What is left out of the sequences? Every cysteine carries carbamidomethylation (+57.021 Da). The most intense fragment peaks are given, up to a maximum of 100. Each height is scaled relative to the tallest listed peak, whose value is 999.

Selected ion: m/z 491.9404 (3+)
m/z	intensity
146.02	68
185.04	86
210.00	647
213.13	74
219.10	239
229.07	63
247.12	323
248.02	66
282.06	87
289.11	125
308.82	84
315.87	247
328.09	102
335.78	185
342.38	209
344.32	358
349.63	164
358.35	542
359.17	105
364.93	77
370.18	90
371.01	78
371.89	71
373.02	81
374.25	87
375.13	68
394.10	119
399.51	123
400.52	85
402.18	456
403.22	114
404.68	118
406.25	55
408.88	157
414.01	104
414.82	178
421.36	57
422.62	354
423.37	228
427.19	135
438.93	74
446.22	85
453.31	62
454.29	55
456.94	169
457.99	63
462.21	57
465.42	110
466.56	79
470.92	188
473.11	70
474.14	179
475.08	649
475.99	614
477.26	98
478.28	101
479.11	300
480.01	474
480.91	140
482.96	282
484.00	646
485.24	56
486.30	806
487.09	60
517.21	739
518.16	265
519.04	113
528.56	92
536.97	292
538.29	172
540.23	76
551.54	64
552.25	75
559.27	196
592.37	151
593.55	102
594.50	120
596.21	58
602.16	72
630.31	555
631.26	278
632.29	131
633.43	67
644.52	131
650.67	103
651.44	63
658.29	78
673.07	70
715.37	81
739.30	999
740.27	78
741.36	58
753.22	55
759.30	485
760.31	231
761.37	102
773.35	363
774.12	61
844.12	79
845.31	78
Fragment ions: y2 289.11, y3 402.18, y4 517.21, y5 630.31, y5++ 315.87, y6 759.30, y8++ 478.28, b5++ 308.82, b6 715.37, b7++ 422.62, b8++ 479.11, b9++ 536.97, a2 229.07, a3 344.32, b6++ or b9+++ 358.35, precursor-H2O+++ 486.30, y3 M+1 403.22, y4 M+1 518.16, y5 M+1 631.26, y6 M+1 760.31
Best match: KKDFPVELDLNR
Reliability: 99%
Competing matches: none
PTMs: none
Monoisotopic mass: 1472.7987 Da
Error: +0.4 ppm
Cleavages seen: 7 of 11
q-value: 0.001

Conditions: Protease used: trypsin. The peptide ions were fragmented by CID. Fragment masses are of low resolution, good to about 0.5 m/z.